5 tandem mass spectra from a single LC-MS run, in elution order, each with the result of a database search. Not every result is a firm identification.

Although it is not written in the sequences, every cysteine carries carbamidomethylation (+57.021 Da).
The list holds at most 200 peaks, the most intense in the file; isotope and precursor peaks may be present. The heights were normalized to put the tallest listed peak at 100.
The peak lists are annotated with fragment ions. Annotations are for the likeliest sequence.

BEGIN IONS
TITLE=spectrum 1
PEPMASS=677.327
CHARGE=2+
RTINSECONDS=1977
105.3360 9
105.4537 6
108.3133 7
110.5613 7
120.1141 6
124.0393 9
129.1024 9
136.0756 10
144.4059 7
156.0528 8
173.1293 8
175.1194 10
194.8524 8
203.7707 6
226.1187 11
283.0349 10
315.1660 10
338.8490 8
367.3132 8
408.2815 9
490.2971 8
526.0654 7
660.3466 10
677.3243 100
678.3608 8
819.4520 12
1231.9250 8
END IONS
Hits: no peptide assigned
Measured neutral mass: 1352.639 Da

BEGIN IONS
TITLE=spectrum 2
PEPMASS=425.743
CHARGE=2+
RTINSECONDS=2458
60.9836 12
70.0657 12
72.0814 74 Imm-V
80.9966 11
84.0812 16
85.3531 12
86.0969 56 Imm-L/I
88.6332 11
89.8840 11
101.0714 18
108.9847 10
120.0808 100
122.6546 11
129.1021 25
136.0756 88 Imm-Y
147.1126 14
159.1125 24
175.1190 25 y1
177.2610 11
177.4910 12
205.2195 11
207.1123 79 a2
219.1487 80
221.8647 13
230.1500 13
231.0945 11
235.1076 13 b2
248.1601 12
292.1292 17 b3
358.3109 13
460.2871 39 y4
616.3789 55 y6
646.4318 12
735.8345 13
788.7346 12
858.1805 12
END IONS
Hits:
  AYGVALTR: low, 50%
Measured neutral mass: 849.471 Da

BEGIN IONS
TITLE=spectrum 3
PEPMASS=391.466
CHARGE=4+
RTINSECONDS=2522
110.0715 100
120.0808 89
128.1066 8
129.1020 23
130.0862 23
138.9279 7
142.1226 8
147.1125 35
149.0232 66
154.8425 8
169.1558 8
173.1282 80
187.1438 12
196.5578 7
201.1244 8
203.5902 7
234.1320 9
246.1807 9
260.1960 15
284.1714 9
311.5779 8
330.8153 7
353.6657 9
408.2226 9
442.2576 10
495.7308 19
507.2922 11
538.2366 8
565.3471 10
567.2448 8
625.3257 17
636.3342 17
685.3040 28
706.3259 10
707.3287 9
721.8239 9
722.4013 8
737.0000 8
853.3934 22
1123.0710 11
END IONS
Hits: unknown
Measured neutral mass: 1561.835 Da

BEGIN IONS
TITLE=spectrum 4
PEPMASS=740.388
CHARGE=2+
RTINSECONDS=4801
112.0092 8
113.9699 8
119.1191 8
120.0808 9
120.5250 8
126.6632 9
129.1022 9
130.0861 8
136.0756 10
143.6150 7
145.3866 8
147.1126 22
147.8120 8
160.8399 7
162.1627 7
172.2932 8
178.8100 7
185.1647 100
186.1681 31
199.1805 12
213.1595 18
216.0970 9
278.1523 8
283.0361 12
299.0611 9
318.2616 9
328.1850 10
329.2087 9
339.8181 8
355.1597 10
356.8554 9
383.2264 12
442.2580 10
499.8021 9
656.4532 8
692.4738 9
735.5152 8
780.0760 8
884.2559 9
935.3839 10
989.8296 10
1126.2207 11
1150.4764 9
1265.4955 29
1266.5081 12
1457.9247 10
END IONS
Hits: no peptide assigned
Measured neutral mass: 1478.761 Da

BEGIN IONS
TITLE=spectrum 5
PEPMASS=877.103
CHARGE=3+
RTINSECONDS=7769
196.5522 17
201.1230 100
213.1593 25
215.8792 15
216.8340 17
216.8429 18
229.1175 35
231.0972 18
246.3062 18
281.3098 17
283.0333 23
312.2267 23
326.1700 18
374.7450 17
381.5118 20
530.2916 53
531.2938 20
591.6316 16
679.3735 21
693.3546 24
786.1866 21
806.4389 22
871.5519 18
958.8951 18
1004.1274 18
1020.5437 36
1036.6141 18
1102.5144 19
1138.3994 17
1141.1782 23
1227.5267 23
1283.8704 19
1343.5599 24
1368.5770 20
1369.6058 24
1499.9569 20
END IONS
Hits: no peptide assigned
Measured neutral mass: 2628.287 Da

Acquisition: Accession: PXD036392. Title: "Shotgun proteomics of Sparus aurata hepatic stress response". Sample source (organism): Sparus aurata. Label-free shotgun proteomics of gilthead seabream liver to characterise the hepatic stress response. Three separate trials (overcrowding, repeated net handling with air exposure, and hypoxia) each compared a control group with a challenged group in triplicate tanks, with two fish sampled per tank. Experimental condition: material: liver; trial: overcrowding; time: 54 days. The peptides come from proteins digested with trypsin. Instrument for these spectra: Q Exactive.